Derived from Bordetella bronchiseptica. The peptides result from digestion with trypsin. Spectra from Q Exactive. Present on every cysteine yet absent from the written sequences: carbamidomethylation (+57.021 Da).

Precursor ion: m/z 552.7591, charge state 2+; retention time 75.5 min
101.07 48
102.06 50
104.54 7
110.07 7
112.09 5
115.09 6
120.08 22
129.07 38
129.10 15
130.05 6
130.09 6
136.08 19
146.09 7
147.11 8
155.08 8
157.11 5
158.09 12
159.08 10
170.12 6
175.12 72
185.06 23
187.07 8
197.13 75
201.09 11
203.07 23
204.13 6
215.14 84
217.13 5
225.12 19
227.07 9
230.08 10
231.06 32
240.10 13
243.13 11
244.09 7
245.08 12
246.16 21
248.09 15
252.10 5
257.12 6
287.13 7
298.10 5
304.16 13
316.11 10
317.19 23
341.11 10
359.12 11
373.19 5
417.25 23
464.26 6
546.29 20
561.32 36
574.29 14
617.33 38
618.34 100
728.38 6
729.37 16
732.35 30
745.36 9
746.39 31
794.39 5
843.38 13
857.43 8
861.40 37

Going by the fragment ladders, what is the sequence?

At charge 2+, a precursor m/z of 552.7591 gives a neutral mass of 1103.504 Da.

y-ion ladder, read starting at the C-terminus, from H2O plus a proton (19.018):
y1 175.12: +156.10 = R
y2 246.16: +71.04 = A
y3 317.19: +71.03 = A
y4 464.26: +147.07 = F
y5 561.32: +97.06 = P
y6 618.34: +57.02 = G
y7 746.39: +128.05 = Q
From the last y ion to the whole peptide (MH+): 358.12 = a gap of unknown composition

The b-ion series, read from the N-terminus, with a start of 1.007 (one proton):
b2 231.06: +230.05 = a mass that would fit D + D
b3 359.12: +128.06 = Q

Together the steps give <gap 230.05>QQGPFAAR, with each open stretch written as its mass.

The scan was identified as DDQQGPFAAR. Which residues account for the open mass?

- DD: calculated 230.054, observed 230.05
Calculated mass 1103.500 Da; observed 1103.504 Da.

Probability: 0.99
Ions assigned: Q immonium 101.07, R-17 immonium 112.09, F immonium 120.08, y_1-18 157.11, y_1-17 158.09, y_1 175.12, a_2 203.07, b_2 231.06, y_2 246.16, y_3 317.19, b_3-18 341.11, b_3 359.12, GPFA internal 373.19, y_4 464.26, y_5 561.32, y_6 618.34, y_7-17 729.37, y_7 746.39, y_8-17 857.43
Likely interfering peptide: EIEDAEIER, 2+, precursor 552.26. Ions: b_2 243.13, y_2 304.16, y_3 417.25, y_4 546.29, y_5 617.33, y_6 732.35, y_7 861.40